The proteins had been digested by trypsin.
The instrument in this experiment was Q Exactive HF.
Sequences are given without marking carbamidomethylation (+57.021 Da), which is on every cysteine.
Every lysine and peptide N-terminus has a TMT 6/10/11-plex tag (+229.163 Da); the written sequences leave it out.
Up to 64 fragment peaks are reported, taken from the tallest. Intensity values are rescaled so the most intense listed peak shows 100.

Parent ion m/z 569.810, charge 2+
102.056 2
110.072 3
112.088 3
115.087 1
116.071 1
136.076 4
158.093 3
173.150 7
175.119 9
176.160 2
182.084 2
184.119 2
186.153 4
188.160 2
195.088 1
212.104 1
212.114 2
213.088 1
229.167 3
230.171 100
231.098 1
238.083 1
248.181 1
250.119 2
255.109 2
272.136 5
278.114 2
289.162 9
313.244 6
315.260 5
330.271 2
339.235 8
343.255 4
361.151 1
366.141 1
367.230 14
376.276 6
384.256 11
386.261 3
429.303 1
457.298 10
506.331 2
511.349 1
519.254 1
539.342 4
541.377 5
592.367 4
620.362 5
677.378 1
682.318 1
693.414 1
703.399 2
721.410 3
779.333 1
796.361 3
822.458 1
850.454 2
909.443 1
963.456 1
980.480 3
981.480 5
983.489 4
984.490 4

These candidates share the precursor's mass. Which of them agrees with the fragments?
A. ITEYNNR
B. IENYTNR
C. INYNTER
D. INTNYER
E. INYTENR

Option E. Ion types: b and y; matched: 5 for A, 5 for B, 7 for C, 5 for D and 10 for E.

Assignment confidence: secure
Assigned peaks: [(102.056, "Imm-E"), (112.088, "Imm-R-NH3"), (136.076, "Imm-Y"), (158.093, "y1-NH3"), (175.119, "y1"), (230.171, "cleaved tag"), (272.136, "y2-NH3"), (289.162, "y2"), (315.260, "a1"), (343.255, "b1"), (429.303, "a2"), (457.298, "b2"), (519.254, "y4"), (592.367, "a3"), (620.362, "b3"), (682.318, "y5"), (693.414, "a4"), (703.399, "b4-H2O"), (721.410, "b4"), (779.333, "y6-NH3"), (796.361, "y6"), (822.458, "a5"), (850.454, "b5")]